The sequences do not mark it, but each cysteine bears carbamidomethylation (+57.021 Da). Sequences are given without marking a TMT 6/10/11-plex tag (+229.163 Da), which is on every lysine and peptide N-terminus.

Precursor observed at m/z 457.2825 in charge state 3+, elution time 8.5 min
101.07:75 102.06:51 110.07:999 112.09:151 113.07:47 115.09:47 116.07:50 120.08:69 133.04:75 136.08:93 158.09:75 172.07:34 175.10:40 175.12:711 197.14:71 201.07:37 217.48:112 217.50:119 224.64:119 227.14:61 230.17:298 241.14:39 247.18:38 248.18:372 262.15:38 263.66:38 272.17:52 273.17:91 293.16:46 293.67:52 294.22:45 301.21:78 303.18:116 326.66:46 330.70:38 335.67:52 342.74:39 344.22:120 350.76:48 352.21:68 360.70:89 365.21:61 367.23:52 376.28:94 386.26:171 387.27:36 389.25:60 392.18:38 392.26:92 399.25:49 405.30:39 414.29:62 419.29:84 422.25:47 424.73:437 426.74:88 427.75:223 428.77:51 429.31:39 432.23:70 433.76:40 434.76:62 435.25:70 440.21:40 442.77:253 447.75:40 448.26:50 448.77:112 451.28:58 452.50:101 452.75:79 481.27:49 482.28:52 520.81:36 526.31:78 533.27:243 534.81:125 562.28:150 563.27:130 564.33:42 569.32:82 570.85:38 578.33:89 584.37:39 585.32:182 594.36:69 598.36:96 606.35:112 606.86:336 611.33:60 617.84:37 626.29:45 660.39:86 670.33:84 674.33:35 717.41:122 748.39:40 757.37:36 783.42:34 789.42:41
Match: KLHTQER, probability 0.50 or KIHTQER, probability 0.50
Fragment matches under the best match:
- Q immonium, 101.07
- E immonium, 102.06
- H immonium, 110.07
- R-NH3 immonium, 112.09
- y1-NH3+, 158.09
- y1+, 175.12
- whole tag, 230.17
- b1++, 294.22
- y5-H2O++, 326.66
- y5++, 335.67
- b2++, 350.76
- b3++, 419.29
- y3+, 432.23
- p-H2O+++, 451.28
- y4+, 533.27
- b6++, 598.36
- y5+, 670.33
- y6+, 783.42

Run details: This sample is of Rattus norvegicus origin. Sample conditions: material: adenohypophysis; multiplexed conditions: negative control and GnRH (gonadorelin) treated. Enzymatic digestion was performed using trypsin. Instrument: Q Exactive HF, HCD.